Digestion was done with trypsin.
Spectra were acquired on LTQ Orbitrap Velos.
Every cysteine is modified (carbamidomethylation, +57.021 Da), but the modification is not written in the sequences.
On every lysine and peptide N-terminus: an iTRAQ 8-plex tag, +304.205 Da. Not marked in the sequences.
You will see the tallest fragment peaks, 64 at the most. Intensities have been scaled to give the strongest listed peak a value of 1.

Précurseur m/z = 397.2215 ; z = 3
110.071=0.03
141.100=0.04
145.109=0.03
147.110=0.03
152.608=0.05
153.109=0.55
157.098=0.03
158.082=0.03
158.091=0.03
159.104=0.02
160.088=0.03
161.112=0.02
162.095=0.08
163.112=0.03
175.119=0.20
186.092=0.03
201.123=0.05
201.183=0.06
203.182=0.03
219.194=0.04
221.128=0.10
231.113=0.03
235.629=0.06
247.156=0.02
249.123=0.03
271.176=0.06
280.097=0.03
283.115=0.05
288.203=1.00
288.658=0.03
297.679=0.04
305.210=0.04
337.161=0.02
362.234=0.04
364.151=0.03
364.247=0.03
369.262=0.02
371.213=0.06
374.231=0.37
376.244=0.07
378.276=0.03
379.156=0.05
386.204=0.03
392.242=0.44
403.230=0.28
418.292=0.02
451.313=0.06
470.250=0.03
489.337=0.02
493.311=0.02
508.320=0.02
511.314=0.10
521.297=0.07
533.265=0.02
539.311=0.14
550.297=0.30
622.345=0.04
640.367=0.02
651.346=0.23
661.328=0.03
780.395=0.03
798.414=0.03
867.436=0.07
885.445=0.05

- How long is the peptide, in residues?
  Residues: 7.

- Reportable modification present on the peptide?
  Negative.

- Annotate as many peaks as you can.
  - 158.091: y1-NH3+
- 175.119: y1+
- 221.128: int. FT-CO
- 231.113: int. FT-H2O
- 249.123: int. FT
- 271.176: y2-NH3+
- 288.203: y2+
- 305.210: cleaved tag
- 364.151: int. TFD
- 364.247: a1+
- 386.204: y3-NH3+
- 392.242: b1+
- 403.230: y3+
- 511.314: a2+
- 521.297: b2-H2O+
- 539.311: b2+
- 550.297: y4+
- 622.345: b3-H2O+
- 640.367: b3+
- 651.346: y5+
- 798.414: y6+

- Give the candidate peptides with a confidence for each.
    SFTFDIR: 99%

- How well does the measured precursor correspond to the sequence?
  Computed m/z 397.2221, giving -1.6 ppm error.